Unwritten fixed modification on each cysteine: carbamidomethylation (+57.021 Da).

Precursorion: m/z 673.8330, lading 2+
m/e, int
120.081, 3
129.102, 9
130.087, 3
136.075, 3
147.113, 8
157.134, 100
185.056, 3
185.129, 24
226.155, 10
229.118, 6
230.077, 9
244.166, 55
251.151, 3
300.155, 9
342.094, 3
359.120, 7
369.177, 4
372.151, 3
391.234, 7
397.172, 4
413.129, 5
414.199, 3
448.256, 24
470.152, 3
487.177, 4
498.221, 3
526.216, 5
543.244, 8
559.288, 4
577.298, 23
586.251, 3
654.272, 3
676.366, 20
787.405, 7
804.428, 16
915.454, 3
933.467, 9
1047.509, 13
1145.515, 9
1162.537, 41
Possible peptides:
1) AIDNEQVEGFPK (0.99)
Chemical formula: C59H91N15O21
Bonds covered: 10 of 11
Measured neutral mass: 1345.651 Da
Order not fixed by the main ion series: A1-I2
Ions assigned: 120.081 (immonium F), 129.102 (y1-H2O), 130.087 (y1-NH3), 147.113 (y1), 157.134 (a2), 185.129 (b2), 226.155 (y2-H2O), 229.118 (int ID), 230.077 (int DN), 244.166 (y2), 300.155 (b3), 359.120 (int DNE), 372.151 (int NEQ), 391.234 (y3), 397.172 (b4-NH3), 414.199 (b4), 448.256 (y4), 487.177 (int DNEQ), 526.216 (b5-NH3), 543.244 (b5), 559.288 (y5-H2O), 577.298 (y5), 654.272 (b6-NH3), 676.366 (y6), 787.405 (y7-NH3), 804.428 (y7), 915.454 (y8-H2O), 933.467 (y8), 1047.509 (y9), 1145.515 (y10-NH3), 1162.537 (y10)

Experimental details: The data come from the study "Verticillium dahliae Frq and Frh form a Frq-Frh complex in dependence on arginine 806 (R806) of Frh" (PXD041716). The sample originates from Verticillium dahliae JR2. Proteins were digested with trypsin. Data were collected on Q Exactive HF. Multiply charged fragments may be listed at their singly charged m/z, since the data were charge-deconvoluted.